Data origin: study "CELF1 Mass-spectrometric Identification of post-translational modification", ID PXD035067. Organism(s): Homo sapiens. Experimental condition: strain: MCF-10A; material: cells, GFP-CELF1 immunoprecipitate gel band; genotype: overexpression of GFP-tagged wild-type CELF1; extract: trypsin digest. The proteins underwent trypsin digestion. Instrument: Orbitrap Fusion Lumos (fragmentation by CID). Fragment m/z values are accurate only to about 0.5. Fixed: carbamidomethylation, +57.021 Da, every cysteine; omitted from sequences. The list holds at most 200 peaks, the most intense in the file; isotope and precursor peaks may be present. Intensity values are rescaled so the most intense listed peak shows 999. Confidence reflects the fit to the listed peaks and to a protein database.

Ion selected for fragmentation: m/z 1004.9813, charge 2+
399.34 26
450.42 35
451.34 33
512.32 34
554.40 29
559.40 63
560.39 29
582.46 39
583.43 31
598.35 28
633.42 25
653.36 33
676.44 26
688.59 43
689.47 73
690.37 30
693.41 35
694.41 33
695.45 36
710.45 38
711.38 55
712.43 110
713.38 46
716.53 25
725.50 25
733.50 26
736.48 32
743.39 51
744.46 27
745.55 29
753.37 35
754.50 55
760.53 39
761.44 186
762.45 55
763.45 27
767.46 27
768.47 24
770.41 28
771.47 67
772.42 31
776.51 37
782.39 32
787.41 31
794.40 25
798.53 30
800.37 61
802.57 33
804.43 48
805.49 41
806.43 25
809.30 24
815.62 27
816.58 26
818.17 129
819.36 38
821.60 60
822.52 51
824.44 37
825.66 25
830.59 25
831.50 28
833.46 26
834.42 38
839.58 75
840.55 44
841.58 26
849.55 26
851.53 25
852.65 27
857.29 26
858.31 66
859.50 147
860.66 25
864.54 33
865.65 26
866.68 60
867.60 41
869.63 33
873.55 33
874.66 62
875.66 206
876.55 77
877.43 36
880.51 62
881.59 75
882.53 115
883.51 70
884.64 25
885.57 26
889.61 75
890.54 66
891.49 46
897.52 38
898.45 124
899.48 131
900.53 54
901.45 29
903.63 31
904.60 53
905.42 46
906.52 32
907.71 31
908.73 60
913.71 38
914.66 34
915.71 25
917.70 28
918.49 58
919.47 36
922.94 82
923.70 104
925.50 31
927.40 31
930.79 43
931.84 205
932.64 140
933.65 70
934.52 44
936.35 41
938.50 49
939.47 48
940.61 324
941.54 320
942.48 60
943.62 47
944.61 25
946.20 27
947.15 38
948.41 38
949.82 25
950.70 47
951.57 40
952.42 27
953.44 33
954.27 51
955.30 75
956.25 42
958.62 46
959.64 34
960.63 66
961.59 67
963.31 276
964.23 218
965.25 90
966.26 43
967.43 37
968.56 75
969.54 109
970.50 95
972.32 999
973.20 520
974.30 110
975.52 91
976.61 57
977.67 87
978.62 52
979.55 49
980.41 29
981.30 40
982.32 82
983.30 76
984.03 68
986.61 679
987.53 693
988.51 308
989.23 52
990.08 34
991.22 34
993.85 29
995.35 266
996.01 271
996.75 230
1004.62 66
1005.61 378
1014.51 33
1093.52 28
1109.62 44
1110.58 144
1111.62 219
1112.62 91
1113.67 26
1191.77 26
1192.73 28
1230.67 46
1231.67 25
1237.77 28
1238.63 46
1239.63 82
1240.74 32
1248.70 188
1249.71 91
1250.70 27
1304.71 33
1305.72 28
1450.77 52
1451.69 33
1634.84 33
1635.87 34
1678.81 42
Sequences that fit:
- KMN(+0.98)GTLDHPDQPDLDAIK: 75%
Fragment annotation: p-H2O 2+ at 996.01, y10 at 1111.62, y16 2+ or b16 2+ at 875.66, y11 at 1248.70, b7 at 761.44, b10 at 1110.58, y8 at 899.48, y15 2+ at 818.17, b8 at 898.45, y8-NH3 at 882.53, y10 isotope at 1112.62, y11 isotope at 1249.71, y8-NH3 isotope at 883.51, y7 at 771.47, y5 at 559.40, b8-H2O at 880.51, b7 isotope at 762.45, y8 isotope at 900.53, b13 at 1450.77, b7-H2O at 743.39, y11-H2O at 1230.67, b11 at 1238.63, b15 at 1678.81, y15 isotope at 1635.87, y15 at 1634.84, y9 at 1014.51, b13 isotope at 1451.69, y7 isotope at 772.42, y5 isotope at 560.39